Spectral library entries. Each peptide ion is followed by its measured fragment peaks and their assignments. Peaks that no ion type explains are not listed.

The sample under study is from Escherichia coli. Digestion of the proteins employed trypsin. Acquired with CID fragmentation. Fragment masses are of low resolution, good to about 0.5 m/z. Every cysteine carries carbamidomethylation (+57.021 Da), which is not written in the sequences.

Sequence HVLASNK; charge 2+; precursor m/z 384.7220
632.23; 0.12 y6 iso1
631.27; 0.31 y6
622.22; 0.07 b6
533.18; 0.19 y5 iso1
532.18; 0.89 y5
508.17; 0.06 b5
419.05; 0.07 y4
375.43; 1.00 precursor-H2O(2+)
332.25; 0.06 b3-H2O
237.08; 0.42 b2
209.11; 0.37 a2
129.03; 0.09 y1-H2O
Estimated confidence: 98%

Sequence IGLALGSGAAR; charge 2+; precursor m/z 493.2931
702.27; 0.23 y8
632.31; 0.11 y7 iso1
631.24; 0.49 y7
525.21; 0.07 b6
519.16; 0.19 y6 iso1
518.18; 1.00 y6
484.41; 0.55 precursor-H2O(2+)
469.25; 0.13 b5 iso1
468.27; 0.45 b5
461.25; 0.21 y5
443.06; 0.10 y5-H2O
440.24; 0.24 a5
374.15; 0.12 y4
355.13; 0.36 b4
327.18; 0.12 a4
284.17; 0.11 b3
Estimated confidence: 99%

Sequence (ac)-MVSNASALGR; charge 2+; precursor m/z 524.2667
873.32; 0.06 b9
845.32; 0.17 a9
776.18; 0.11 y8 iso1
775.24; 0.33 y8
688.30; 0.07 y7
685.14; 0.04 b7-H2O
670.24; 0.09 y7-H2O
574.27; 0.05 y6
545.18; 0.08 b5
515.33; 1.00 precursor-H2O(2+)
503.19; 0.09 y5
446.07; 0.09 a4
416.24; 0.05 y4
360.19; 0.05 b3
345.26; 0.05 y3
288.14; 0.09 y6(2+)
273.08; 0.06 b2
245.08; 0.10 a2
175.08; 0.06 y1
Estimated confidence: 99%